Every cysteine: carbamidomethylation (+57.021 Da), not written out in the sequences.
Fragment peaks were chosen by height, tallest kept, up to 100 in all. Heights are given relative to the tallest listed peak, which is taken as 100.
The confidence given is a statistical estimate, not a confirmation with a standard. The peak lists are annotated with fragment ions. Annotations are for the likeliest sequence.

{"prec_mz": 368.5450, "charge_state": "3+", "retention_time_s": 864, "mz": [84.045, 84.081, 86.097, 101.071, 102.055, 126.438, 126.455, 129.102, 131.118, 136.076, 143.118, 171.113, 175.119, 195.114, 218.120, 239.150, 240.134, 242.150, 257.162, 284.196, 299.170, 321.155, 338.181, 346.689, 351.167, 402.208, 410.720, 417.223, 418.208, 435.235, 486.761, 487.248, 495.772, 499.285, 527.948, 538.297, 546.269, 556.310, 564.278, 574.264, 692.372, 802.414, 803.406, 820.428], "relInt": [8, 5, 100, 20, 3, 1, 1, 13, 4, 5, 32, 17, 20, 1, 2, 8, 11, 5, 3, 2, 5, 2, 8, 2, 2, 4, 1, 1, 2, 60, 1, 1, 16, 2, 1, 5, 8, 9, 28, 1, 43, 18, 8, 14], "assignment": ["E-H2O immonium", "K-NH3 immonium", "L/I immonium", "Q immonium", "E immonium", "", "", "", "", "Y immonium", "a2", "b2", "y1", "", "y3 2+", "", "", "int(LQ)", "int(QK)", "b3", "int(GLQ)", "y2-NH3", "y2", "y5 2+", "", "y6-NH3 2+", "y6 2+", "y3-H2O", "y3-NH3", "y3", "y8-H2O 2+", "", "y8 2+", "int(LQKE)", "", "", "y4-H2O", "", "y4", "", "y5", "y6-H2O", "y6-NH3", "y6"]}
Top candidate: LGLQKEPYR, 99%
Modified residues: none
Formula: C50H82N14O14
Matched intensity: 88%
Bond coverage: 8 of 8
Precursor neutral mass: 1102.613 Da

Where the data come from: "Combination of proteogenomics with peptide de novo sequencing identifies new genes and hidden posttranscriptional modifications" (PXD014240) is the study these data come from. Origin (species): Sordaria macrospora. Digestion was done with trypsin.